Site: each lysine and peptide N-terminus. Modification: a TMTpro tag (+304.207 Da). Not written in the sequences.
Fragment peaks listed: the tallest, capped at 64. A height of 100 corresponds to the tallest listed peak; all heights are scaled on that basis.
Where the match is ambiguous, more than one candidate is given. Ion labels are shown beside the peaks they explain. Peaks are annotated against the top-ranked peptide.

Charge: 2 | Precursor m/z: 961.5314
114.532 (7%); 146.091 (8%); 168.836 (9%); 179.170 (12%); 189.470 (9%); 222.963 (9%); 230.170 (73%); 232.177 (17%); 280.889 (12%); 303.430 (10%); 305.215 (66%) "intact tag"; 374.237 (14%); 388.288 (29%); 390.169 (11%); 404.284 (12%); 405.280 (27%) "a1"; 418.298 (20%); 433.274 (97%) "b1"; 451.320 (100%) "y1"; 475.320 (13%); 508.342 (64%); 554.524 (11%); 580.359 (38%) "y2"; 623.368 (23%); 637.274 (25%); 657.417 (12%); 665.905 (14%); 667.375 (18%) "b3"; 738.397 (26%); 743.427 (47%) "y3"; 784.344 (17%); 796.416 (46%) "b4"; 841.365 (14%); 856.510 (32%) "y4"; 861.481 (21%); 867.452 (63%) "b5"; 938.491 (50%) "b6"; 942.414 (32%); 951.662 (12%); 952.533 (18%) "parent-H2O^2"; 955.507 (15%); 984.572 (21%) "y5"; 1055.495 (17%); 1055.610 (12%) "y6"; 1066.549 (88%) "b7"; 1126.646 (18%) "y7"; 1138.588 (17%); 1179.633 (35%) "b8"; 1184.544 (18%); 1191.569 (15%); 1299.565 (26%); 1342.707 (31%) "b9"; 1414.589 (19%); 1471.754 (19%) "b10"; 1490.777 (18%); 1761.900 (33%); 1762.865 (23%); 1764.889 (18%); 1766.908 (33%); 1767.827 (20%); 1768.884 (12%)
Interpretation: QFSEAAQLYEK [0.99]
Modifications: only the fixed ones
Molecular formula: C75[13C]14H138N16[15N]4O26
Precursor error: +2.1 ppm
Explained intensity: 50%
Bond coverage: 9 of 10
Order not shown by the fragments: F2-S3

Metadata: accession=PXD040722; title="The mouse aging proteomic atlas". The sample was prepared from Mus musculus. Experimental condition: strain: C57BL/6J; genotype: wild type; mixed in run: ages 6, 15, 24 and 30 months. Protein cleavage by trypsin. The experiment used Orbitrap Fusion Lumos as its mass spectrometer.